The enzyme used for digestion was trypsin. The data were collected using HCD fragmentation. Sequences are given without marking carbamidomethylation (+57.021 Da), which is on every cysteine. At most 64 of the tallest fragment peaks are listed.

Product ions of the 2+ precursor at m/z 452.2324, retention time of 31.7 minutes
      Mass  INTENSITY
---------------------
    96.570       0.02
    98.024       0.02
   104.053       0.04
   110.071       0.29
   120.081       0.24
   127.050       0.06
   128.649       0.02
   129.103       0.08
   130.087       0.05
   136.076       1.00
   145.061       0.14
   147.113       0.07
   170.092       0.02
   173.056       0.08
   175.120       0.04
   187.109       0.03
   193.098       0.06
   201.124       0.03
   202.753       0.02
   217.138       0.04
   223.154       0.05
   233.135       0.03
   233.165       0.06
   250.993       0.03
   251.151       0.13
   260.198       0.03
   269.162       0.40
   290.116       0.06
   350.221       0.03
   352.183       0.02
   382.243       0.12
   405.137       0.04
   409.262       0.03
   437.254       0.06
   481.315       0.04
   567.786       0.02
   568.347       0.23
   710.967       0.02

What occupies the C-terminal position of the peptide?
Leucine or isoleucine (L/I)

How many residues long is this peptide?
8 residues.

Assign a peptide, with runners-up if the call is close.
DGYSVIHL
Estimated confidence: firm, 99%

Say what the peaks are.
110.071 (Imm-H), 136.076 (Imm-Y), 145.061 (a2), 173.056 (b2), 187.109 (internal SV), 251.151 (y2-H2O), 269.162 (y2), 350.221 (internal VIH), 382.243 (y3), 405.137 (b4-H2O), 437.254 (internal SVIH), 481.315 (y4), 568.347 (y5)

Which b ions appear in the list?
b2.

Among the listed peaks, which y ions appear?
y2, y3, y4 and y5.